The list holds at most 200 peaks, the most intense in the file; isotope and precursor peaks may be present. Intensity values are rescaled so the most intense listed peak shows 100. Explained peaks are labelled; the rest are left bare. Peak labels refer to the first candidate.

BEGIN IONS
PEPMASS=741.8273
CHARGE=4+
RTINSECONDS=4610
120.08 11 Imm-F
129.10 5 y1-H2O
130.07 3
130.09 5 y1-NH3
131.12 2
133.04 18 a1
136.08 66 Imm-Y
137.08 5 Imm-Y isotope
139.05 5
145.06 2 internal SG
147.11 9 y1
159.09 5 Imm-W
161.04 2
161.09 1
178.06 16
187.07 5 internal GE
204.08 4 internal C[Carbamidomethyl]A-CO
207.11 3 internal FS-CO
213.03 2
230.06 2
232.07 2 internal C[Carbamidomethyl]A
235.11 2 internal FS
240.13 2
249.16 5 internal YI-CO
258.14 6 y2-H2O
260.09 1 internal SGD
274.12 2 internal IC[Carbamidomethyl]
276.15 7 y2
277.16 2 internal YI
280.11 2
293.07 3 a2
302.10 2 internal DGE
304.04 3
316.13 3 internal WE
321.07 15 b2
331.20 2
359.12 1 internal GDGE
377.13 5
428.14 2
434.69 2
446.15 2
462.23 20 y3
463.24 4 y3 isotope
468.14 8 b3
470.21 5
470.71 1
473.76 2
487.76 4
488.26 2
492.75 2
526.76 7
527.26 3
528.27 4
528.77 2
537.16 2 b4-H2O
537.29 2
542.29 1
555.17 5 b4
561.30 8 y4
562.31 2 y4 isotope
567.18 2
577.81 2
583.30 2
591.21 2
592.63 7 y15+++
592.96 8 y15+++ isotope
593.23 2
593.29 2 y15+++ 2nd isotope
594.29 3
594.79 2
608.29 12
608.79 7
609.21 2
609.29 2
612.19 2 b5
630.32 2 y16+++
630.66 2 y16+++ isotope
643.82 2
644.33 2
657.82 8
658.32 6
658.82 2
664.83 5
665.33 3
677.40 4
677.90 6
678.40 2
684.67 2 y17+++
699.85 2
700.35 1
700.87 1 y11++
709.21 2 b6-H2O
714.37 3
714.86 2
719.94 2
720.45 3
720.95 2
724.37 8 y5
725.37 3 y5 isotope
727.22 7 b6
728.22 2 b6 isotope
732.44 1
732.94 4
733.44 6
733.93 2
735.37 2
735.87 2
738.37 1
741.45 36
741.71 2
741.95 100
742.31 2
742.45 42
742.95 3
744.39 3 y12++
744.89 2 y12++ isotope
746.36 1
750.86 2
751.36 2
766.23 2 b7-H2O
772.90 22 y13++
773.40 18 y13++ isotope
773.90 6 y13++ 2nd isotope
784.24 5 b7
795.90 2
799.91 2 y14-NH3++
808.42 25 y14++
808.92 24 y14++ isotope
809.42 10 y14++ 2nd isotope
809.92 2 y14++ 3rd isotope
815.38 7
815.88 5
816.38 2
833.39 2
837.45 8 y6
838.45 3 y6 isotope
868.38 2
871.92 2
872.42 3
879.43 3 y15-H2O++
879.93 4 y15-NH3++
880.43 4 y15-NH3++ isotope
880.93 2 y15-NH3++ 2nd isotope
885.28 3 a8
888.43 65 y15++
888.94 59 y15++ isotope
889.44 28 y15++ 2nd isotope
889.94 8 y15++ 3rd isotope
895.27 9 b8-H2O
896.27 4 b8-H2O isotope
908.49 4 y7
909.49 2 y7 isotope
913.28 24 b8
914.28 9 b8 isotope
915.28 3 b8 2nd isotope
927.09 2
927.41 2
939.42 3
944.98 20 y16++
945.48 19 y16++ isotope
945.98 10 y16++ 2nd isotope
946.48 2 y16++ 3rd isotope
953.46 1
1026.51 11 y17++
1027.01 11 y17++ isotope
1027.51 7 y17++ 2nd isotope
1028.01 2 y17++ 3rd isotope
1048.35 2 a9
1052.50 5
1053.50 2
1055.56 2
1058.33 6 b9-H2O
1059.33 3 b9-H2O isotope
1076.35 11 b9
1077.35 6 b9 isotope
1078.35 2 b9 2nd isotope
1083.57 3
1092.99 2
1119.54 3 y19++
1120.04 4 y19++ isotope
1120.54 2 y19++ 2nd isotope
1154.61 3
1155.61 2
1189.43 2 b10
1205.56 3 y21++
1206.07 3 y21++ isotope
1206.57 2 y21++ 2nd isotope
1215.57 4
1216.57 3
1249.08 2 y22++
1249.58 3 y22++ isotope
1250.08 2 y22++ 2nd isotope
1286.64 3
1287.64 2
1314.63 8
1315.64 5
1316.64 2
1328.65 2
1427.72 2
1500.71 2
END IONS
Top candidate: C[Carbamidomethyl]C[Carbamidomethyl]FSGDGEYIC[Carbamidomethyl]AGSARQHALYVWEK (very strong)
Modifications: carbamidomethylation on C1, carbamidomethylation on C2 and carbamidomethylation on C11 | Monoisotopic mass: 2963.2789 Da | Share of listed intensity explained: 63% | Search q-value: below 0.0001 | Protein match: Retinoblastoma-binding protein 5 homolog isoform X1 (LOC113497260, A0A7E5VW76) | Position in protein: 256-280 | Protein's organism: Trichoplusia ni | Neutral mass: 2963.280 Da

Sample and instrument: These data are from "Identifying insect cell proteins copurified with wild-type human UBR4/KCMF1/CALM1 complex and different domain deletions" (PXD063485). Derived from Trichoplusia ni. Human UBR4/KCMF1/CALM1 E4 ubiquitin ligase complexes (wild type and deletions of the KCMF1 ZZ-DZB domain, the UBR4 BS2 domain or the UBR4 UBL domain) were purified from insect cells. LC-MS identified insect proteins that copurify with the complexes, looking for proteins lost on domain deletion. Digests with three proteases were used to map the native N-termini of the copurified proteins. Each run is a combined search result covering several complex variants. Digestion protease: trypsin. MS/MS on Orbitrap Exploris 480, fragmentation by HCD.